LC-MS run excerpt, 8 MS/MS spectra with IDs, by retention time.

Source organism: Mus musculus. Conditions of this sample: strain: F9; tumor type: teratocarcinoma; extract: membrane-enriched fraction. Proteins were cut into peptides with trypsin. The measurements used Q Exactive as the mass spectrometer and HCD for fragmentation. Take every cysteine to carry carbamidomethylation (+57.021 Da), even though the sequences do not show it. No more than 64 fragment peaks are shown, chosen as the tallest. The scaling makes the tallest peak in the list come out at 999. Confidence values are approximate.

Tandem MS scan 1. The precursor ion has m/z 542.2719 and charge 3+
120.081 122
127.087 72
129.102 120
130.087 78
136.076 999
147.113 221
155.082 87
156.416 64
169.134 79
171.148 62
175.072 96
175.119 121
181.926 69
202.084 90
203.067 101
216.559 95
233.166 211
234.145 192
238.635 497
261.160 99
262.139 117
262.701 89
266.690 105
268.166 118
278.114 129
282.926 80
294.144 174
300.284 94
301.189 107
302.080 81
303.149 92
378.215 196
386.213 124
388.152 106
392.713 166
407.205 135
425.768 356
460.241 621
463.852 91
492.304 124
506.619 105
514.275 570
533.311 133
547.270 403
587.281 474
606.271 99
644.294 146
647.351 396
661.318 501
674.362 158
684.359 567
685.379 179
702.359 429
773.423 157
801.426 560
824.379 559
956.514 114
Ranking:
1. YRSPPTVYNSPTDK (confidence 99%)
Mods: none; Explained intensity: 44%
Interpreted peaks: y1-H2O (129.102) | y1-NH3 (130.087) | Imm-Y (136.076) | y1 (147.113) | int(NS) (202.084) | y2 (262.139) | int(YN) (278.114) | b2-NH3 (303.149) | b3 (407.205) | y4 (460.241) | y5 (547.270) | y6-NH3 (644.294) | y6 (661.318) | a6 (674.362) | b6 (702.359) | b7 (801.426) | y7 (824.379)

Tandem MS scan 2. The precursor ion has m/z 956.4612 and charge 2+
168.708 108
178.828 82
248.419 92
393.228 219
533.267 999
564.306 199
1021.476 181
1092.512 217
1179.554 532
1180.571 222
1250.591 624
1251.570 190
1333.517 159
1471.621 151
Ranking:
1. TSSVSSLASACTGGIPSSSR (confidence 90%)
Mods: only the fixed ones; Explained intensity: 64%
Interpreted peaks: y5 (533.267) | y10 (1021.476) | y11 (1092.512) | y12 (1179.554) | y13 (1250.591)

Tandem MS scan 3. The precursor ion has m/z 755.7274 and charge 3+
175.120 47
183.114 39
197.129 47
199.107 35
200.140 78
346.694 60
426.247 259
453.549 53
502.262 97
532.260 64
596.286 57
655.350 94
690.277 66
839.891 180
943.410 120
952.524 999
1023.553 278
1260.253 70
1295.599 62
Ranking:
1. LSEEACPGVLSVAPTVTQPPGR (confidence 90%)
Mods: only the fixed ones; Explained intensity: 72%
Interpreted peaks: y1 (175.120) | b2-H2O (183.114) | int(PT) (199.107) | y4 (426.247) | y6 (655.350) | b6 (690.277) | b9 (943.410) | y9 (952.524) | y10 (1023.553)

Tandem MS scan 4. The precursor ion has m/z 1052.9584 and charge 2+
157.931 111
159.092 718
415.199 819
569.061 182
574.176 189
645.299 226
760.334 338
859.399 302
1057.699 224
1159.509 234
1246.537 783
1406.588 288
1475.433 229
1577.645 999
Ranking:
1. LDWLGNCSGLNDDSYGYR (confidence 90%)
Mods: only the fixed ones; Explained intensity: 83%
Interpreted peaks: Imm-W (159.092) | b3 (415.199) | y5 (645.299) | y6 (760.334) | b7 (859.399) | y10 (1159.509) | y11 (1246.537) | y12 (1406.588) | y14 (1577.645)

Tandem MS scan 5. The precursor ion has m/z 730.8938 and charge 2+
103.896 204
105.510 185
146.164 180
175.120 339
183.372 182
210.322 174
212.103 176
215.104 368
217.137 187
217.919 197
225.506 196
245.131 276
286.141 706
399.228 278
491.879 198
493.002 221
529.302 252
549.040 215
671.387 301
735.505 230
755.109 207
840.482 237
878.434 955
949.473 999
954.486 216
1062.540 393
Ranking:
1. VDALLAFGEGLAER (confidence 90%)
Mods: none; Explained intensity: 50%
Interpreted peaks: y1 (175.120) | b2 (215.104) | b3 (286.141) | b4 (399.228) | y8 (878.434) | y9 (949.473) | y10 (1062.540)

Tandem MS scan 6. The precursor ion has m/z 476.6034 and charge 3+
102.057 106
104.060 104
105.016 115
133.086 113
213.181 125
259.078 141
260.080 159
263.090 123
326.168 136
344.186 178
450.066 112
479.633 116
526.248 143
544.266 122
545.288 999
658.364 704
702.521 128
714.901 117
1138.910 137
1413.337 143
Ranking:
1. AEITELILWRPS (confidence 90%)
Mods: none; Explained intensity: 49%
Interpreted peaks: b5-H2O (526.248) | b5 (544.266) | y4 (545.288) | y5 (658.364)

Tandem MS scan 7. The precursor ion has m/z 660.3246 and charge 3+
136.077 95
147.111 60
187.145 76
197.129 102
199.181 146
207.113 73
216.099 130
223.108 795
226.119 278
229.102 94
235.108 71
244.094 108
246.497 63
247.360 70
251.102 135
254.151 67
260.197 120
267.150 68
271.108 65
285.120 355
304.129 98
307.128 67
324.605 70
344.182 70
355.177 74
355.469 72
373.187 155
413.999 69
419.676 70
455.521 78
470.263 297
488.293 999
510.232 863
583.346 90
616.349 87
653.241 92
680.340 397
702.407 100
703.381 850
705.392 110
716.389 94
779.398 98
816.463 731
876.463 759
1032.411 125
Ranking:
1. SYFSSFTDDIISQPMLK (confidence 90%)
Mods: none; Explained intensity: 48%
Interpreted peaks: Imm-Y (136.077) | y1 (147.111) | int(FS-CO) (207.113) | int(SQ) (216.099) | a2 (223.108) | int(QP) (226.119) | int(PM) (229.102) | int(FS) (235.108) | b2 (251.102) | y2 (260.197) | y4 (488.293) | y5 (616.349) | y6 (703.381) | y7 (816.463)
Likely also present: IINELPQFFPVGLPQHE (3+, m/z 660.02): y2 (285.120) | b4 (470.263) | y4 (510.232) | b5 (583.346) | y6 (680.340) | y8 (876.463)

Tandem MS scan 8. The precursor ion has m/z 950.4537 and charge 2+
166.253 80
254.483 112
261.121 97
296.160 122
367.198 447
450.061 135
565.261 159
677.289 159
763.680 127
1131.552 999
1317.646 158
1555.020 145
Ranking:
1. (-17.03)-QAIAESWPMILDDSNAR (confidence 90%)
Mods: cyclisation to pyroglutamate on the N-terminus; Explained intensity: 75%
Interpreted peaks: b3 (296.160) | b4 (367.198) | b6-H2O (565.261) | y6 (677.289) | y10 (1131.552) | y11 (1317.646)